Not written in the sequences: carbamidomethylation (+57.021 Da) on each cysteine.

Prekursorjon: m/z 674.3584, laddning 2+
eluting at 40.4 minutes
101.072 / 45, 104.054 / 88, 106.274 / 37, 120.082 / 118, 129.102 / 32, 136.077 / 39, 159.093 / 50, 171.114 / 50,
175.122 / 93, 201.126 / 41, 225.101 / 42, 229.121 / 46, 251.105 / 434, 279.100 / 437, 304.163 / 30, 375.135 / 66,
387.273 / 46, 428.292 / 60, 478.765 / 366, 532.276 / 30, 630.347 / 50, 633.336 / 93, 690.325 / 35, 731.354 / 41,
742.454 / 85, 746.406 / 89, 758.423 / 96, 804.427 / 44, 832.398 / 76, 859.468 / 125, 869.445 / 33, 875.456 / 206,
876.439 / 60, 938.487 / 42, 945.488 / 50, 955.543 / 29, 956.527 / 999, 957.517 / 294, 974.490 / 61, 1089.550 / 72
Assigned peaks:
* 101.072 = imm(Q)
* 136.077 = imm(Y)
* 175.122 = y(1)+
* 251.105 = a(2)+
* 279.100 = b(2)+
* 387.273 = y(3)+
* 478.765 = y(8)++
* 758.423 = y(6)+
* 859.468 = y(7)+
* 956.527 = y(8)+
Assignment: DYIPTQQDVLR - almost certain, 99%
PTMs: none; Molecular formula: C59H94N16O20; Theoretical neutral mass: 1346.6830 Da; Mass error: +14.2 ppm; Bond coverage: 6 of 10; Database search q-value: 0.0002; Measured neutral mass: 1346.702 Da; Specificity: one end was not made by the enzyme; Residues whose order the peaks leave open: D1-Y2, Q6-D8, V9-L10

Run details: The sample comes from Homo sapiens. Conditions of this sample: strain: HK-2; material: cells. Cleaved with trypsin. Tandem mass spectra were obtained on Q Exactive by means of HCD fragmentation.